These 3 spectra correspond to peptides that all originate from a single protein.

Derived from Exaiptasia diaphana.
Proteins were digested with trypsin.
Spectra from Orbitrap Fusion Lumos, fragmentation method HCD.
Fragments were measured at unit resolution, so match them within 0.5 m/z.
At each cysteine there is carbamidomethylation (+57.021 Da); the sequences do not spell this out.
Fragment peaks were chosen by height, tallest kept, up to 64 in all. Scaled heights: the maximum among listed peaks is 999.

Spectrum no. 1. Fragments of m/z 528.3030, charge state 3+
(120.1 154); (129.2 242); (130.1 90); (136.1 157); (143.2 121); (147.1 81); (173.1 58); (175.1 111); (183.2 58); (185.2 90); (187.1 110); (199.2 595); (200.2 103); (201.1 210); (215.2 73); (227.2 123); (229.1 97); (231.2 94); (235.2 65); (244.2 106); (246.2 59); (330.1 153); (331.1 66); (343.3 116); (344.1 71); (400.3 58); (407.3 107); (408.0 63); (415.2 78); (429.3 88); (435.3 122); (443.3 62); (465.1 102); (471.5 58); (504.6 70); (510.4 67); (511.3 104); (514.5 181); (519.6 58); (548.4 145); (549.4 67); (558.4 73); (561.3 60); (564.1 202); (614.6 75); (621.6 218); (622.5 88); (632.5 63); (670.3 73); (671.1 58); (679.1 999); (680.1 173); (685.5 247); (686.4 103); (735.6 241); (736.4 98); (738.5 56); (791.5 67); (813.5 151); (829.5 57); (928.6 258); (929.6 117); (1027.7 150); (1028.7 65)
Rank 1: LIDDVVDKHILFR
Conf.: 0.99
Other candidates: nothing close
Peak assignments: 175.1 = y1, 435.3 = y3, 548.4 = y4, 685.5 = y5, 813.5 = y6, 407.3 = y6^2, 928.6 = y7, 465.1 = y7^2, 1027.7 = y8, 514.5 = y8^2, 564.1 = y9^2, 621.6 = y10^2, 679.1 = y11^2, 735.6 = y12^2, 227.2 = b2, 199.2 = a2, 429.3 = a4, 343.3 = y5^2 or y8^3, 120.1 = imm F, 549.4 = y4 iso1, 686.4 = y5 iso1, 929.6 = y7 iso1, 1028.7 = y8 iso1

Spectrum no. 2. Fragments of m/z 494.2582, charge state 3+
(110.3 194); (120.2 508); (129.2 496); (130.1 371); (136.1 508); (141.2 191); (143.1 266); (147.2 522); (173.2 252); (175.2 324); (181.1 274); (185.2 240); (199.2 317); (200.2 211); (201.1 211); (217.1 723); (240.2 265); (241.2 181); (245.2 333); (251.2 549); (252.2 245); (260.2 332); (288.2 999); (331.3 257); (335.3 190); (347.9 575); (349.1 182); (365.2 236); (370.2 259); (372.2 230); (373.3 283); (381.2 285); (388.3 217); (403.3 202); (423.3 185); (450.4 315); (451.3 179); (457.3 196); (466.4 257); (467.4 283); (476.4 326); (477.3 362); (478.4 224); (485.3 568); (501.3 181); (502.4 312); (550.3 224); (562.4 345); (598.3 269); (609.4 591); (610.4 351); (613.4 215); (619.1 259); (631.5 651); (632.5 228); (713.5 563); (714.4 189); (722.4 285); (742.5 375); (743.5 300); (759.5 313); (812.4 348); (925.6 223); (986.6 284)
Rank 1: DELHNIQEELIK
Conf.: 0.99
Other candidates: nothing close
Peak assignments: 147.2 = y1, 260.2 = y2, 373.3 = y3, 502.4 = y4, 631.5 = y5, 759.5 = y6, 986.6 = y8, 562.4 = y9^2, 619.1 = y10^2, 245.2 = b2, 609.4 = b5, 722.4 = b6, 129.2 = y1-18, 613.4 = y5-18, 477.3 = b4-18, 217.1 = a2, 110.3 = imm H, 632.5 = y5 iso1

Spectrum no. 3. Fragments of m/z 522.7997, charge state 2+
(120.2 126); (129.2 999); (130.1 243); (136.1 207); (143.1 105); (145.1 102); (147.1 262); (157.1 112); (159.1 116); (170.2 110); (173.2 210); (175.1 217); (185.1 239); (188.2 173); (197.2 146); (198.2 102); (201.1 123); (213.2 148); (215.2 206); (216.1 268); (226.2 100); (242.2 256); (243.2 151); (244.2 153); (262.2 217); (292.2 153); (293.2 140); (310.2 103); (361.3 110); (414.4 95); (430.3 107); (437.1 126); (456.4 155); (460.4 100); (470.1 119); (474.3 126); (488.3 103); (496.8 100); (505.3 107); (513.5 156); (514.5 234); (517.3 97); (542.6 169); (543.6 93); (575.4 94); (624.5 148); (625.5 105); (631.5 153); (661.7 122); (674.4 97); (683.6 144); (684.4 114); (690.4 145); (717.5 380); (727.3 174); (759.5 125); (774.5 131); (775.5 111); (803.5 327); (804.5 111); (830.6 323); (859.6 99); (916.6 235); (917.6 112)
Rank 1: KLIDDVVDK
Conf.: 0.99
Other candidates: nothing close
Peak assignments: 147.1 = y1, 262.2 = y2, 361.3 = y3, 460.4 = y4, 575.4 = y5, 690.4 = y6, 803.5 = y7, 916.6 = y8, 242.2 = b2, 129.2 = y1-18, 804.5 = y7 iso1, 917.6 = y8 iso1

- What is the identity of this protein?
  Uncharacterized protein (A0A913XY70).

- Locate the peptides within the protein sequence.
  KLIDDVVDK (51-59), LIDDVVDKHILFR (52-64), DELHNIQEELIK (94-105).

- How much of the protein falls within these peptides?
  The peptides include 26 of the 814 residues of the protein (3%).